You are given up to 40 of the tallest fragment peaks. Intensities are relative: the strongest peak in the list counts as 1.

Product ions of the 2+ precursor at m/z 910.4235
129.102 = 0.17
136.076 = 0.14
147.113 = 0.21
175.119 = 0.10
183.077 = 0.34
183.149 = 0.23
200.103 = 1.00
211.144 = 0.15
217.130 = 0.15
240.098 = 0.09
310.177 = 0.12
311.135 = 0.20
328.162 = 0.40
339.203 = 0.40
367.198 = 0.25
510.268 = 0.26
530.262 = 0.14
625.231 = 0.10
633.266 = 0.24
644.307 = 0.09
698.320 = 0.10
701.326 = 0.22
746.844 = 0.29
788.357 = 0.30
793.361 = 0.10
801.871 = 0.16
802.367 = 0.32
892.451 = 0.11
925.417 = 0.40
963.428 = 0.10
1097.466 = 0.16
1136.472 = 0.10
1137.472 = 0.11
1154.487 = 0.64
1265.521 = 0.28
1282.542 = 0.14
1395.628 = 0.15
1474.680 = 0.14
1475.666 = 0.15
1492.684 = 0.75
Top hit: AQQPLQGGDHSGNYGYK
Estimated probability: 0.99
Competing matches: none found
Modifications: none
Intensity explained: 89%
Bonds covered: 14 of 16
Taxon: Homo sapiens
Order not fixed by the main ion series: A1-Q2, G8-D9
Annotated peaks:
- y1, 147.113
- y2, 310.177
- y3, 367.198
- y4, 530.262
- y5, 644.307
- y6, 701.326
- y7, 788.357
- y8, 925.417
- y10, 1097.466
- y11, 1154.487
- y12, 1282.542
- y13, 1395.628
- y13++, 698.320
- y14, 1492.684
- y14++, 746.844
- b2, 200.103
- b3, 328.162
- y1-H2O, 129.102
- y11-H2O, 1136.472
- y12-NH3, 1265.521
- y12-NH3++, 633.266
- y14-H2O, 1474.680
- y14-NH3, 1475.666
- y15-H2O++, 801.871
- y15-NH3++, 802.367
- b2-NH3, 183.077
- b3-NH3, 311.135
- internal-PL-CO, 183.149
- internal-PL, 211.144
- internal-QPL, 339.203
- imm Y, 136.076
- y11-H2O iso1, 1137.472

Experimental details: The analysed material came from Homo sapiens. Sample conditions: clinical group: histologically normal; time: adult; material: monocytes; extract: basic reversed-phase peptide fractionation; method: basic reversed-phase fractionation, LTQ Orbitrap Elite; fraction: 26. The experiment used HCD for fragmentation.